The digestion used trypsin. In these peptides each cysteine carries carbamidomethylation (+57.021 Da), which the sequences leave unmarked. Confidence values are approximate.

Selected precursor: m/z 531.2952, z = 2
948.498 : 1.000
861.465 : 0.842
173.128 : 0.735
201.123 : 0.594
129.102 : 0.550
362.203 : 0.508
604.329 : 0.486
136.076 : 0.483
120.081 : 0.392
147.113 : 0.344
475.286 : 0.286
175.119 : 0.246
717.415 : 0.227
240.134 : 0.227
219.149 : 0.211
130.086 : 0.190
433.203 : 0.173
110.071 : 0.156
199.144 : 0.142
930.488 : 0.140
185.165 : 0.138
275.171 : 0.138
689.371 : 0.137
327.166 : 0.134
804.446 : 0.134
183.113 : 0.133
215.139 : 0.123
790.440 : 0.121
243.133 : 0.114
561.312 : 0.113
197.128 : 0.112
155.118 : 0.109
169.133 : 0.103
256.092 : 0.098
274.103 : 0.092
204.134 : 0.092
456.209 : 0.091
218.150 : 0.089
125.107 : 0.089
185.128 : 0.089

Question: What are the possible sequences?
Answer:
1) LSGSIQ(deam)ISGAK, probability 99%

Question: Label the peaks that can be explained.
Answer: 948.498 y10; 861.465 y9; 173.128 a2; 201.123 b2; 129.102 y1-H2O; 362.203 y4; 604.329 y6; 147.113 y1; 475.286 y5; 717.415 y7; 240.134 b3-H2O; 130.086 y1-NH3; 930.488 y10-H2O; 275.171 y3; 327.166 b4-H2O; 804.446 y8; 183.113 b2-H2O; 215.139 internal IQ(deam)-CO; 243.133 internal IQ(deam); 218.150 y2

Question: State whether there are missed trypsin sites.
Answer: Zero.

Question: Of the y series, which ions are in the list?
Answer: y1, y2, y3, y4, y5, y6, y7, y8, y9 and y10.